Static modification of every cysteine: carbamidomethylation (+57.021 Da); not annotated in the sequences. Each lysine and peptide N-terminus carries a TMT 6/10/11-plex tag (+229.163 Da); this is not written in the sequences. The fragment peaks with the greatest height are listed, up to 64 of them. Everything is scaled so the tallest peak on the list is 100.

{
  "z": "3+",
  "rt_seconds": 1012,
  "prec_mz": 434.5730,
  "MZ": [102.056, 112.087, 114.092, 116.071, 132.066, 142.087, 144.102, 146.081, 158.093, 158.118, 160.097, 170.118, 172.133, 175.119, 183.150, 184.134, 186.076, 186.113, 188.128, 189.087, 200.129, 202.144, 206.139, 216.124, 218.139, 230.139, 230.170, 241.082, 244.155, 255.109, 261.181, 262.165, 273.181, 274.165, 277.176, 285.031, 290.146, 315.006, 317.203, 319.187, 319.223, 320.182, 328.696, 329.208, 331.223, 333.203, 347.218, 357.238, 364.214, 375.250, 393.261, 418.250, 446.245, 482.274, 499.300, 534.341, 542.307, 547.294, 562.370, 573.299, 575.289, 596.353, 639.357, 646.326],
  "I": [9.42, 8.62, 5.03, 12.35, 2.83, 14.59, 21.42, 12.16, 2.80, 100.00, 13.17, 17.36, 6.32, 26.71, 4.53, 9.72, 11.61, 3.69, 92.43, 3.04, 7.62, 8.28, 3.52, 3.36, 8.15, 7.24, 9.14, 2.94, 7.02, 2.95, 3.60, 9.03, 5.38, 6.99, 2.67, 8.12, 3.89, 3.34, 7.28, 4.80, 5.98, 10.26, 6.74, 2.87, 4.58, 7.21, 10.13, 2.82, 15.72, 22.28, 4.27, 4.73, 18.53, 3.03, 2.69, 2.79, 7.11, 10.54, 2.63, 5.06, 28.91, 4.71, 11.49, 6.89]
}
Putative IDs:
1) SEEAPLRDR (confidence 0.99)
Theoretical neutral mass: 1300.6938 Da
Matched intensity: 28%
Bond coverage: 6 of 8
Protein's organism: Mus musculus
Neutral mass: 1300.697 Da
Residues the ladder does not order: P5-R7
Explained peaks:
- Imm-E, 102.056
- Imm-R-NH3, 112.087
- y1-NH3, 158.093
- y1, 175.119
- cleaved tag, 230.170
- y2, 290.146
- b1, 317.203
- y5-NH3^2, 320.182
- y5^2, 328.696
- y6^2, 364.214
- a2, 418.250
- b2, 446.245
- int. PLRD, 482.274
- y4-NH3, 542.307
- a3, 547.294
- b3, 575.289
- y5-NH3, 639.357
- b4, 646.326

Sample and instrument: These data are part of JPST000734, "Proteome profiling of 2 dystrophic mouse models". Sample origin: Mus musculus. The sample: strain: C57BL/6 background; material: tibialis anterior muscle; health: mixed: healthy and Duchenne muscular dystrophy models; time: 16 weeks of age; multiplexed genotypes: wild type, mdx, mdx52 (3 mice each); fraction: IEF fraction 54. The peptides result from digestion with trypsin. Fragmentation was carried out by HCD, with Q Exactive as the instrument.